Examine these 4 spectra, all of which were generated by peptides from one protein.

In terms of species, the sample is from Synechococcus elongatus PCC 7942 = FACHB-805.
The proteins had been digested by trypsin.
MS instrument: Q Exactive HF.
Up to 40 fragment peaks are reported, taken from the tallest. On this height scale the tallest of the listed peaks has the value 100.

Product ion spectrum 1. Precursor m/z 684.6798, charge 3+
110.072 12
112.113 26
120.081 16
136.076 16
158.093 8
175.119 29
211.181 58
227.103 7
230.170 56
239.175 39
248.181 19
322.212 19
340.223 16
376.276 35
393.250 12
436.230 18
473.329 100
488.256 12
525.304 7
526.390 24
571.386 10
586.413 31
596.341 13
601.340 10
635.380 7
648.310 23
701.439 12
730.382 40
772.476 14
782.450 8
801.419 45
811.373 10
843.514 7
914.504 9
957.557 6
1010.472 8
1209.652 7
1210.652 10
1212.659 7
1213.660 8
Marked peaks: 175.119: y1 +R | 436.230: y3 +NF | 648.310: y5 +PD | 811.373: y6 +Y | 1010.472: y8 +AQ | 488.256: b2 +(+229.16)-EE | 601.340: b3 +L | 730.382: b4 +E | 801.419: b5 +A | 914.504: b6 +L | 158.093: y1-17 | 120.081: imm. F | 136.076: imm. Y | 230.170: cleaved tag
Possible peptides:
1. (+229.16)-EELEALQAQYPDNFR	99%

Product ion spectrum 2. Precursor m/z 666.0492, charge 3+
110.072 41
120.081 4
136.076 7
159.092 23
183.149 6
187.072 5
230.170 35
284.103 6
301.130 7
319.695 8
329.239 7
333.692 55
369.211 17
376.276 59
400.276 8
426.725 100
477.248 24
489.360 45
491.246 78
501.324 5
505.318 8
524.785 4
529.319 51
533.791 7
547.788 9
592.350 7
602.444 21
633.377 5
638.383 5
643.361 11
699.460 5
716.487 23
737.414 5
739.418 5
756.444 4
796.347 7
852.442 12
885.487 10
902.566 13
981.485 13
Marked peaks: 376.276: y1 +K(+229.16) | 489.360: y2 +L | 602.444: y3 +L | 716.487: y4 +N | 902.566: y5 +W | 329.239: b1 +(+229.16)-V | 400.276: b2 +A | 529.319: b3 +E | 333.692: b4^2+ +H | 737.414: b5 +A | 369.211: b5^2+ | 852.442: b6 +D | 426.725: b6^2+ | 981.485: b7 +E | 491.246: b7^2+ | 547.788: b8^2+ +I | 699.460: y4-17 | 501.324: a3 | 187.072: int AD | 301.130: int WN | 110.072: imm. H | 159.092: imm. W | 230.170: cleaved tag
Possible peptides:
1. (+229.16)-VAEHADEIWNLLK(+229.16)	99%

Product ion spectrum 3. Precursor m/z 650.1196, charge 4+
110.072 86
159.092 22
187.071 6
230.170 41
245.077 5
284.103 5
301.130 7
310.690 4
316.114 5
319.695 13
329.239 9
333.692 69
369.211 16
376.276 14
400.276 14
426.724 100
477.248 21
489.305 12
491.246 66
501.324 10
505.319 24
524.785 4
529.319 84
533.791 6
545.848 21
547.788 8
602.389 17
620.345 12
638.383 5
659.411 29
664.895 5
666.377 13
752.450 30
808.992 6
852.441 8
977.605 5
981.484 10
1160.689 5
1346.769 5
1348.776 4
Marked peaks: 376.276: y1 +K(+229.16) | 505.319: y2 +E | 620.345: y3 +D | 977.605: y4 +K(+229.16) | 489.305: y4^2+ | 545.848: y5^2+ +L | 602.389: y6^2+ +L | 659.411: y7^2+ +N | 752.450: y8^2+ +W | 808.992: y9^2+ +I | 329.239: b1 +(+229.16)-V | 400.276: b2 +A | 529.319: b3 +E | 666.377: b4 +H | 333.692: b4^2+ | 369.211: b5^2+ +A | 852.441: b6 +D | 426.724: b6^2+ | 981.484: b7 +E | 491.246: b7^2+ | 547.788: b8^2+ +I | 501.324: a3 | 638.383: a4 | 187.071: int AD | 245.077: int DE | 301.130: int WN | 316.114: int ADE | 110.072: imm. H | 159.092: imm. W | 230.170: cleaved tag
Possible peptides:
1. (+229.16)-VAEHADEIWNLLK(+229.16)DEK(+229.16)	99%

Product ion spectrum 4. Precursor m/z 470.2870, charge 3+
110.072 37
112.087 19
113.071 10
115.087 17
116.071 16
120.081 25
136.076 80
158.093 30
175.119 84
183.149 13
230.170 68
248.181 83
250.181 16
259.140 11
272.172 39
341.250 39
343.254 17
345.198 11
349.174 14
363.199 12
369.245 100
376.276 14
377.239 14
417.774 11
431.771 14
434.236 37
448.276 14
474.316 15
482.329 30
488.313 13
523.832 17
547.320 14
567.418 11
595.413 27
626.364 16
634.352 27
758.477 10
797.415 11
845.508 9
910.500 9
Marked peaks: 175.119: y1 +R | 363.199: y3 +ST | 434.236: y4 +A | 547.320: y5 +I | 634.352: y6 +S | 797.415: y7 +Y | 910.500: y8 +L | 343.254: b1 +(+229.16)-L | 250.181: b2^2+ +R | 431.771: b5^2+ +LYS | 488.313: b6^2+ +I | 523.832: b7^2+ +A | 158.093: y1-17 | 259.140: y2-17 | 482.329: b2-17 | 595.413: b3-17 | 758.477: b4-17 | 845.508: b5-17 | 112.087: imm. R-17 | 136.076: imm. Y | 230.170: cleaved tag
Possible peptides:
1. (+229.16)-LRLYSIASTR	99%

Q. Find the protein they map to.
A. Ferredoxin--NADP reductase (Synpcc7942_0978, Q31PL1).

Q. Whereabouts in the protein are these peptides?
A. LRLYSIASTR (177-186), EELEALQAQYPDNFR (303-317), VAEHADEIWNLLK (340-352), VAEHADEIWNLLKDEK (340-355).

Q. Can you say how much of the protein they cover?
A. The peptides cover 41 of the 403 residues, i.e. 10%.